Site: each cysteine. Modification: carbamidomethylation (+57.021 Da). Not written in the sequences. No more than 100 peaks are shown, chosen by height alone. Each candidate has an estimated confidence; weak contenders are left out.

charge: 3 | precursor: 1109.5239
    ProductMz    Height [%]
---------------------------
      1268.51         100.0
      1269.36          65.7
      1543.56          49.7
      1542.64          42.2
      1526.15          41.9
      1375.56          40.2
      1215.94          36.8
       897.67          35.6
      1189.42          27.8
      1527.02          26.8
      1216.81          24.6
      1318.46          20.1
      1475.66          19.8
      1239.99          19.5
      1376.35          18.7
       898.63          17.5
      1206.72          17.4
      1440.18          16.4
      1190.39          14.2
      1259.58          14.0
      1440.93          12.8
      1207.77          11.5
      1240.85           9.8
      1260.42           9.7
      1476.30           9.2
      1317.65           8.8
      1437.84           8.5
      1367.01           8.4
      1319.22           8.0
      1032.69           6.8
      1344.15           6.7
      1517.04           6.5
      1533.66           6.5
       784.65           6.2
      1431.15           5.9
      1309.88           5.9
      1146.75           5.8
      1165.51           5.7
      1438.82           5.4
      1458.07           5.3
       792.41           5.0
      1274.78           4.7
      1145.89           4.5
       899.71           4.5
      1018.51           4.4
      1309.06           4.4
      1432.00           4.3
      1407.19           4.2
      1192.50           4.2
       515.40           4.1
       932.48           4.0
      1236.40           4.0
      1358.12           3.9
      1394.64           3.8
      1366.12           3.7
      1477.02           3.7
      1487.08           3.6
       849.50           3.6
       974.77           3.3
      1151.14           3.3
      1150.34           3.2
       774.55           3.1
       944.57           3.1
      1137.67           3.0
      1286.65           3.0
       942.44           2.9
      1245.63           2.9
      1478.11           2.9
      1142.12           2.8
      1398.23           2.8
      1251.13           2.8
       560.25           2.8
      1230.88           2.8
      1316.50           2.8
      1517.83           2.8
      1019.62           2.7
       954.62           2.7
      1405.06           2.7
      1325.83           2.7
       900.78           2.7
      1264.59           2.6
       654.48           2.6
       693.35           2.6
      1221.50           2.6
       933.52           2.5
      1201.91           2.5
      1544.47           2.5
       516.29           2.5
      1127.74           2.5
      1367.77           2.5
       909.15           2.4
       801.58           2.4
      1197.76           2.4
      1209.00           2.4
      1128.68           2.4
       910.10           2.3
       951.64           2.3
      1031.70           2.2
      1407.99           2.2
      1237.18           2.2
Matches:
- YITAEDVGTSVQDMEHIYM(+15.99)ETPWVTGIPK, 0.95
Chemical formula: C148H224N34O49S2; Matched intensity: 47%; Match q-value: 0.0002; Precursor neutral mass: 3325.550 Da
Matched peaks:
| m/z | ion |
|---|---|
| 515.40 | y5 |
| 897.67 | y8 |
| 1127.74 | y10 |
| 1274.78 | y11 |
| 1437.84 | y12 |
| 1189.42 | y20(2+) |
| 1239.99 | y21(2+) |
| 1268.51 | y22(2+) |
| 1317.65 | y23(2+) |
| 1375.56 | y24(2+) |
| 1475.66 | y26(2+) |
| 1526.15 | y27(2+) |
| 693.35 | b6 |
| 792.41 | b7 |
| 849.50 | b8 |
| 1264.59 | b12 |
| 1215.94 | b21(2+) |
| 1542.64 | b27(2+) |
| 932.48 | b9-18 |
| 1206.72 | b21-18(2+) |
| 1259.58 | y22-17(2+) or y22-18(2+) |
| 898.63 | y8 iso1 |
| 933.52 | b9-18 iso1 |
| 1438.82 | y12 iso1 |

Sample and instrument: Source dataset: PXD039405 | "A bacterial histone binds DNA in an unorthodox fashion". Recorded for this sample: organism: Bdellovibrio bacteriovorus; material: cells; extract: sucrose gradient top fraction (soluble cytosolic proteins); method: LTQ Orbitrap Velos, CID, 120 min stepped gradient. The proteins underwent trypsin digestion. The peptide ions were fragmented by CID. MS2 resolution: low (0.5 m/z tolerance).